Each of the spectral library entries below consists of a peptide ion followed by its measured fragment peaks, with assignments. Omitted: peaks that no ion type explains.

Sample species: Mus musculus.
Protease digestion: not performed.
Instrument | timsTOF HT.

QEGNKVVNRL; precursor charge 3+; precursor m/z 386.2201
241.084 2 b2-NH3
271.176 6 y2-NH3
288.205 2 y2
370.223 3 internal-VNR
402.248 12 y3
411.162 7 b4-H2O
421.762 2 y7^2
429.174 2 b4
441.764 2 y8-NH3^2
469.287 2 internal-VVNR
501.315 100 y4
539.253 2 b5-H2O
600.385 30 y5
639.307 4 b6-NH3
728.480 10 y6
Reliability: very high, 99%

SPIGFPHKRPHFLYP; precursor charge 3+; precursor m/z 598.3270
279.131 22 y2
298.173 9 b3
355.203 5 b4
474.273 8 a5
502.267 13 b5
569.317 14 y14^3
627.843 11 b11^2
646.355 22 y10^2
701.381 12 b12^2
748.405 38 y12^2
757.926 66 b13^2
758.425 82 b13^2+i
804.945 29 y13^2
839.458 100 b14^2
853.469 7 y14^2
Reliability: very high, 99%